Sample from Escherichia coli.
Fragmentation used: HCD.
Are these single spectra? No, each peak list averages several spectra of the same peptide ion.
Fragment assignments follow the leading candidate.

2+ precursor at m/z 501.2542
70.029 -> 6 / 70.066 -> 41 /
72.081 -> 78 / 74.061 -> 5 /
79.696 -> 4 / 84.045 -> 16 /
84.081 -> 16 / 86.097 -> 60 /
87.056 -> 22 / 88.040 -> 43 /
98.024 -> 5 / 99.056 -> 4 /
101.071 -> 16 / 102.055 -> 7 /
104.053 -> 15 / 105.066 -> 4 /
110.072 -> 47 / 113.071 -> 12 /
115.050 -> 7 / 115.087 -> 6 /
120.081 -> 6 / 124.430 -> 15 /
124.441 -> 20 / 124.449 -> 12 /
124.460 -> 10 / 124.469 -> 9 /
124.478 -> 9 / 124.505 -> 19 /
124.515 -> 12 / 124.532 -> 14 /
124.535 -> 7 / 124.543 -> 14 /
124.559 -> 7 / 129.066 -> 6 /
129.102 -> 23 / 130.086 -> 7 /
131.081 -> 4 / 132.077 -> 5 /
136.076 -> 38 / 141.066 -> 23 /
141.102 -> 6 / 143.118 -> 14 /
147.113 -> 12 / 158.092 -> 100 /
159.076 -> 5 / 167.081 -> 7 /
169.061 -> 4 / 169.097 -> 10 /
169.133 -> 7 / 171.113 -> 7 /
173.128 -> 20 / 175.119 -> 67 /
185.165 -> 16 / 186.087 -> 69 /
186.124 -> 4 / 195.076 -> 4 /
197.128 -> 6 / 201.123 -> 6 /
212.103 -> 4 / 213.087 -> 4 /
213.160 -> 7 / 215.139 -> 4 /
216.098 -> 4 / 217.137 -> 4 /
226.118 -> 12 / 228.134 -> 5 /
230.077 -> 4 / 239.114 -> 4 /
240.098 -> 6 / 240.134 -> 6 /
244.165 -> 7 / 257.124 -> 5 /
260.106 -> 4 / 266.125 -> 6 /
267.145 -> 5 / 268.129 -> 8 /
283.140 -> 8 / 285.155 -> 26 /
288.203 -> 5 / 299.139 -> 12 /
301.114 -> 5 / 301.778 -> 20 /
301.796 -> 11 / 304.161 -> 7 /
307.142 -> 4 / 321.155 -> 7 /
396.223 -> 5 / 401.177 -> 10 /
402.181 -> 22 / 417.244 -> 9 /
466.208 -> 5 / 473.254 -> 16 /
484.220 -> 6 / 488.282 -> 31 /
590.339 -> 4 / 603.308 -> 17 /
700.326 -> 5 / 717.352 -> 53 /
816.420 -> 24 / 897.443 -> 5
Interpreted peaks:
175.12  y1
304.16  y2
417.24  y3
488.28  y4
603.31  y5
717.35  y6
816.42  y7
186.09  b2
285.16  b3
700.33  y6-NH3
169.06  b2-NH3
267.15  b3-H2O
268.13  b3-NH3
87.06  a1
158.09  a2
143.12  internal AV-CO
171.11  internal AV
230.08  internal ND
301.11  internal NDA
72.08  imm. V
84.05  imm. E-H2O
86.10  imm. L/I
88.04  imm. D
102.06  imm. E
Candidate: NAVNDALER
How sure: 99%
Theoretical neutral mass: 1000.4938 Da
Intensity explained: 47%
Bond coverage: 7 of 8
Protein's organism: Escherichia coli